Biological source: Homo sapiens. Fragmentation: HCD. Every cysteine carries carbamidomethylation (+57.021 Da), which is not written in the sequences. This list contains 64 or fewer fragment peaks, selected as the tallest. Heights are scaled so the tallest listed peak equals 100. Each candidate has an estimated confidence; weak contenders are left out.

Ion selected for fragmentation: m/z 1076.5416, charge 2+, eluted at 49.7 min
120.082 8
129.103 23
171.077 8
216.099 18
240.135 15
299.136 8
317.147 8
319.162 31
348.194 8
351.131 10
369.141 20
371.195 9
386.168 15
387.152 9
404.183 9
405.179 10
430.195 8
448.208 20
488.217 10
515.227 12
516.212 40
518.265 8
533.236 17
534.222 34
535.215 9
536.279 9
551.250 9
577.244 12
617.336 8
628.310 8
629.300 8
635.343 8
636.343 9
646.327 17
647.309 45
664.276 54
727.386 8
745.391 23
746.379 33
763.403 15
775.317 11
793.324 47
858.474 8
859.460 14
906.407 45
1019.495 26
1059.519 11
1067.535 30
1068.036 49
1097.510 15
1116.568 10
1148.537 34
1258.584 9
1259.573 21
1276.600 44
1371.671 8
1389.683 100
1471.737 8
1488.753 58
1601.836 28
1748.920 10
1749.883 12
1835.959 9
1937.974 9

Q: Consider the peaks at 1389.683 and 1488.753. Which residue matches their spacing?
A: The spacing comes out at 99.070. That corresponds to valine (V), residue mass 99.068.

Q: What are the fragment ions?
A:
319.162  y3 +KGD
448.208  y4 +E
577.244  y5 +E
664.276  y6 +S
793.324  y7 +E
906.407  y8 +L
1019.495  y9 +I
1148.537  y10 +E
1276.600  y11 +Q
1389.683  y12 +L
1488.753  y13 +V
1601.836  y14 +L
1748.920  y15 +F
1835.959  y16 +S
216.099  b2 +QS
317.147  b3 +T
404.183  b4 +S
551.250  b5 +F
763.403  b7 +LV
430.195  y4-H2O
775.317  y7-H2O
1258.584  y11-H2O
1259.573  y11-NH3
1371.671  y12-H2O
1471.737  y13-NH3
299.136  b3-H2O
386.168  b4-H2O
387.152  b4-NH3
533.236  b5-H2O
534.222  b5-NH3
646.327  b6-H2O
647.309  b6-NH3
745.391  b7-H2O
746.379  b7-NH3
858.474  b8-H2O
859.460  b8-NH3
1116.568  b10-NH3
1067.535  precursor-H2O^2
1068.036  precursor-NH3^2
348.194  internal SFL
371.195  internal LQE
120.082  imm. F

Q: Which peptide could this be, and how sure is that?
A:
1) QSTSFLVLQEILESEEKGD	99%

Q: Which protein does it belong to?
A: PDZ and LIM domain protein 1 (PDLIM1, O00151), residues 212 to 230.

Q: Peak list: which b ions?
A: b2, b3, b4, b5 and b7.